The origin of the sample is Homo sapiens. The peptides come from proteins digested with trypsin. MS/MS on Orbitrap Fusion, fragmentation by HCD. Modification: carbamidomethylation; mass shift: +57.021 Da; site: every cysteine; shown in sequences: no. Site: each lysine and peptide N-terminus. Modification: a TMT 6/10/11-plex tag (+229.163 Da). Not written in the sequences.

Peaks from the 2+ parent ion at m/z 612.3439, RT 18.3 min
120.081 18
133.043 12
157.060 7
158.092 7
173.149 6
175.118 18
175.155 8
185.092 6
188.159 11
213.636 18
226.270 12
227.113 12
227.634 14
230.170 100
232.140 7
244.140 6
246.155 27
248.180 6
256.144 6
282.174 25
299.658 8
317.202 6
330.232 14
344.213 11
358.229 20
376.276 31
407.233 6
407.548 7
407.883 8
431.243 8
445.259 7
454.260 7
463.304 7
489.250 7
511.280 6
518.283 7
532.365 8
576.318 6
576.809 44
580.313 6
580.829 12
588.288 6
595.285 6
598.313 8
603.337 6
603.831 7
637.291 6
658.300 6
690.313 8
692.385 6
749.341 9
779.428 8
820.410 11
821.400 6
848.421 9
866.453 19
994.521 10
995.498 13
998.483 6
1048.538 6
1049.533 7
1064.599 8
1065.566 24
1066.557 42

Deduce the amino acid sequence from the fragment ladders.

Precursor neutral mass is 1222.673 Da (m/z 612.3439, charge state 2+).

The y-ion series, read from the C-terminus, with a start of 19.018 (water plus a proton):
y1 376.276: +357.258 = K(+229.16)
y ion 532.365: +156.089 = possibly R, or G + V (order not shown)
y ion 692.385: +160.020 = C(+57.02)
y ion 779.428: +87.043 = S
y ion 866.453: +87.025 = S
Gap from the last y ion to MH+: 357.23 = Q with the terminal +229.16

With a proton (1.007) as the starting point, the b ladder from the N-terminus reads:
b1 358.229: +357.222 = Q with the terminal +229.16
b2 445.259: +87.030 = S
b ion 749.341: +304.082 = a gap of unknown composition
b ion 848.421: +99.080 = V
Taking water and the last b ion from MH+ leaves 357.25 = K(+229.16)

Given the precursor mass, the b ion at 749.341 and the y ion at 532.365 break bonds that are 57.02 apart: G

The peptide assignment is QSSCGVK, for which the calculated mass is 1222.675 Da.

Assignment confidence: near certain
Peak identities:
mz,ion
133.043,imm(C(cam))
230.170,tag ion
330.232,a1
358.229,b1
376.276,y1
445.259,b2
532.365,y3
603.337,precursor-H2O^2
603.831,precursor-NH3^2
692.385,y4
749.341,b5
779.428,y5
848.421,b6
866.453,y6